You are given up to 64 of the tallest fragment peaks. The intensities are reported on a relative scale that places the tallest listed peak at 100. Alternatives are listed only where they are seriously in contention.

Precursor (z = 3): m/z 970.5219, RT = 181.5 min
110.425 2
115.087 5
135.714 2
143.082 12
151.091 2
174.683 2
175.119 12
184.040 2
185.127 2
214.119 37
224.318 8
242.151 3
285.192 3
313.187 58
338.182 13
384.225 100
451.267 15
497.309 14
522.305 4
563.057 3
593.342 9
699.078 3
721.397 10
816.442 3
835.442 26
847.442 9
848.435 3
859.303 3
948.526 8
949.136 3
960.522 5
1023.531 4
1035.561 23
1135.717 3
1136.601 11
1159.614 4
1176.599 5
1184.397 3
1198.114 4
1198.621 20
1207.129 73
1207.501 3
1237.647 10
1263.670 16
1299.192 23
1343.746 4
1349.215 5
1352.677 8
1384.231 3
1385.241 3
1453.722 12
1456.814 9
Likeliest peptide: [+43.0058]-VAVAIPNRPPDAVLTDTTSLNQAALYR
How sure: 99%
Runners-up: nothing close
Elemental formula: C127H209N37O41 | Precursor error: +1.1 ppm | Bond coverage: 20 of 26 | Precursor neutral mass: 2908.544 Da
Interpreted peaks:
  175.119 y1
  338.182 y2
  451.267 y3
  522.305 y4
  593.342 y5
  721.397 y6
  835.442 y7
  948.526 y8
  1035.561 y9
  1136.601 y10
  1237.647 y11
  1352.677 y12
  1453.722 y13
  1023.531 y19++
  1207.129 y22++
  1263.670 y23++
  1299.192 y24++
  1384.231 y26++
  143.082 b1
  214.119 b2
  313.187 b3
  384.225 b4
  497.309 b5
  1343.746 b13
  1198.114 y22-H2O++
  1198.621 y22-NH3++
  115.087 a1
  285.192 a3
  185.127 internal-AI
  242.151 internal-AVA

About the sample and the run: Organism of origin: Homo sapiens. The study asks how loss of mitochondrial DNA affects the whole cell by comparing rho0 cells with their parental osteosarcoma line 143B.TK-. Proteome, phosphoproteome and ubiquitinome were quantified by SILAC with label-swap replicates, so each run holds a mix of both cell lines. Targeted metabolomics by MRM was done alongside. The sample: material: cells; strain: 143B.TK- and its rho0 derivative (mixed); method: SILAC labelling, Q Exactive; silac mix: rho0 cells versus parental 143B.TK- cells. Protein digestion was performed with trypsin. Which fragmentation method? HCD.